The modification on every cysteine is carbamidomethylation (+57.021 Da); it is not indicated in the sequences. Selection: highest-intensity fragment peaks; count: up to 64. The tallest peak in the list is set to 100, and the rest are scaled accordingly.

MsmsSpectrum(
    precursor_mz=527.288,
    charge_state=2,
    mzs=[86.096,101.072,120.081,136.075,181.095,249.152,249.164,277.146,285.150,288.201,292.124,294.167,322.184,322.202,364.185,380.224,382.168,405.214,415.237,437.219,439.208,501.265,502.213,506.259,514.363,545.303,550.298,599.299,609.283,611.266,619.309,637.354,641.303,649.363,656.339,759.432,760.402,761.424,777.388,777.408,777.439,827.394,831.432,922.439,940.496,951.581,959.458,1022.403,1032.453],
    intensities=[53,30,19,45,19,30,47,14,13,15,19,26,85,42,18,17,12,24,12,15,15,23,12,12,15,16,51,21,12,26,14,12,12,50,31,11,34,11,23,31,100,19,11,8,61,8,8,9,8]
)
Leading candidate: IYQVLDFR
Estimated confidence: near certain
Modifications: none
Formula: C50H76N12O13
Monoisotopic mass: 1052.5655 Da
Explained intensity: 50%
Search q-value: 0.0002
Source protein: General transcription factor 3C polypeptide 5 (GTF3C5, Q9Y5Q8)
Protein's organism: Homo sapiens
Measured neutral mass: 1052.561 Da
Residues the ladder does not order: F7-R8
Fragment ions: 86.096 is imm. L/I, 101.072 is imm. Q, 120.081 is imm. F, 136.075 is imm. Y, 249.164 is a2, 322.184 is y2, 405.214 is b3, 437.219 is y3, 550.298 is y4, 649.363 is y5, 760.402 is y6-NH3, 777.439 is y6, 940.496 is y7

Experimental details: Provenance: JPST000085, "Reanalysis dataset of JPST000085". The sample derives from Homo sapiens. Recorded for this sample: strain: 585A1 induced pluripotent stem cell line; material: cells. The digestion used trypsin. The mass spectrometer used for acquisition was TripleTOF 5600.